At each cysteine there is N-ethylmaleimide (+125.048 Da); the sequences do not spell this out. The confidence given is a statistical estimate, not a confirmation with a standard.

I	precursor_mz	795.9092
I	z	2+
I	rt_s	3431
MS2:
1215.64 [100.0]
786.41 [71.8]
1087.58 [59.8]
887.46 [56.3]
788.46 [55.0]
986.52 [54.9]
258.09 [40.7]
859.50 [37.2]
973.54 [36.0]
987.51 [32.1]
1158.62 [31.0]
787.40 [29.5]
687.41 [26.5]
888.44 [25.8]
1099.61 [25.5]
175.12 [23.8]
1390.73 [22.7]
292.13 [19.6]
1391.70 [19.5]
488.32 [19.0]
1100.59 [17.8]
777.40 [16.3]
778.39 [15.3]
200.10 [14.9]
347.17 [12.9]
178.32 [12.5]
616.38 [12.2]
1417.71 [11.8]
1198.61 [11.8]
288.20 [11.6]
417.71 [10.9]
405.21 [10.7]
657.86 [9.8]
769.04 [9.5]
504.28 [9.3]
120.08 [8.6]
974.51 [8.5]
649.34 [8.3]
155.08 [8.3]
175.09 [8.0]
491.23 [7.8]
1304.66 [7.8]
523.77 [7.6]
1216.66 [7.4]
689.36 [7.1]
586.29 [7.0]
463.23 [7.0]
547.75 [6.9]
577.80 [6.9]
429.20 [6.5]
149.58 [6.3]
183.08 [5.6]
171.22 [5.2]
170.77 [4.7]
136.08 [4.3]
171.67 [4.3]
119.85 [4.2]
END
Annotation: none
Rank 1: not identified

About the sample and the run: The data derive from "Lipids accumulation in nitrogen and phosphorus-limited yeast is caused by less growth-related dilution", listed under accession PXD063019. Species in the dataset: Yarrowia lipolytica and Rhodotorula toruloides. Conditions of this sample: strain: IFO0880; material: cells; method: label-free data-dependent acquisition, Orbitrap Fusion Lumos. The proteins had been digested by trypsin. The spectra were recorded with HCD fragmentation.